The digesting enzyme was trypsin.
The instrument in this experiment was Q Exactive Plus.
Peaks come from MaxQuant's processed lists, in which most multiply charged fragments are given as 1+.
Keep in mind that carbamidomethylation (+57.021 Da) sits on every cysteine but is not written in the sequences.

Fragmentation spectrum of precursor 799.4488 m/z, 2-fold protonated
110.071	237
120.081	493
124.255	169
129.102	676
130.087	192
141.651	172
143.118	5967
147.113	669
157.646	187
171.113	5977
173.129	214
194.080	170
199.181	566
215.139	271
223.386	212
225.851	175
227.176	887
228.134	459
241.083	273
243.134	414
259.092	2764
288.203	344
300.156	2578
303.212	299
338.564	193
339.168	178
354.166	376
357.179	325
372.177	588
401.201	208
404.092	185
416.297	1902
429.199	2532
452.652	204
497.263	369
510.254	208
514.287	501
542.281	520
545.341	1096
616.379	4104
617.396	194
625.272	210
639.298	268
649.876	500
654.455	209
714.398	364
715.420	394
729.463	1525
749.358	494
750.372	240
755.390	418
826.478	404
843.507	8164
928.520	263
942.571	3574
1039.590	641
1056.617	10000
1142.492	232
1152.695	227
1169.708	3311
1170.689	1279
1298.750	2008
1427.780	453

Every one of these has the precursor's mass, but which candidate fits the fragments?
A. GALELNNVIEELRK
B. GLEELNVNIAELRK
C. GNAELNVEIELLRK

B (GLEELNVNIAELRK).

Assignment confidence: confident, 99%
Matched peaks:
129.102  y1-H2O
130.087  y1-NH3
143.118  a2
147.113  y1
171.113  b2
215.139  internal-LE-CO
228.134  internal-LN
241.083  internal-EE-H2O
243.134  internal-LE
259.092  internal-EE
300.156  b3
303.212  y2
339.168  internal-ELN-H2O
354.166  internal-LEE-H2O
357.179  internal-ELN
372.177  internal-LEE
401.201  a4
416.297  y3
429.199  b4
514.287  a5
542.281  b5
545.341  y4
616.379  y5
639.298  b6-NH3
649.876  y11²⁺
714.398  y12²⁺
729.463  y6
755.390  b7
826.478  y7-NH3
843.507  y7
942.571  y8
1039.590  y9-NH3
1056.617  y9
1169.708  y10
1298.750  y11
1427.780  y12